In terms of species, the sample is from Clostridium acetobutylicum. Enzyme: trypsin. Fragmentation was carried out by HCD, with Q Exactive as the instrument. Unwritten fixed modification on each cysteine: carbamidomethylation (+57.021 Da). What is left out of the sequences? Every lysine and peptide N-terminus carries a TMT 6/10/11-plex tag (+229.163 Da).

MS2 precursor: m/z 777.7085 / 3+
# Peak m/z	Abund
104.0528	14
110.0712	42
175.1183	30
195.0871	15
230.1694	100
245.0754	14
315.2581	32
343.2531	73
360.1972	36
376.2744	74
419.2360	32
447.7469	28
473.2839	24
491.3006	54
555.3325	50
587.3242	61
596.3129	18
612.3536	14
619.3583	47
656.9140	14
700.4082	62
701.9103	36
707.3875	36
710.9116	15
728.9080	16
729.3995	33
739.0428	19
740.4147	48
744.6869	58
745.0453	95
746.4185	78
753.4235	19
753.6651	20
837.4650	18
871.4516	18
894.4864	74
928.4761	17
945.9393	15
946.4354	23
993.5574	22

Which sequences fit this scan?
LPDGQMGNS(+79.97)EVGHLNIGAGR (very strong, 99%)

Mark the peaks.
Imm-M	104.0528
Imm-H	110.0712
y1	175.1183
GH internal	195.0871
tag ion	230.1694
a1	315.2581
b1	343.2531
y4	360.1972
y8^2+	419.2360
y9^2+	447.7469
y5	473.2839
b3	555.3325
y6	587.3242
y12-H3PO4^2+	596.3129
b4	612.3536
y7	700.4082
b5	740.4147
p-H3PO4^3+	745.0453
y8	837.4650
b6	871.4516
y9	894.4864
b7	928.4761
y19-H3PO4^2+	945.9393
y19-H3PO4^2+ M+1	946.4354
y10	993.5574

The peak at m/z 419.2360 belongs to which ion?
Identity of m/z 419.2360: y8^2+ - the last 8 residues (HLNIGAGR), charge 2+.

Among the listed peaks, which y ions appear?
y1, y4, y5, y6, y7, y8, y9 and y10.

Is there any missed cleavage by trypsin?
None present.

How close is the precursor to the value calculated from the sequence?
Theoretical m/z 777.7087; mass error -0.2 ppm.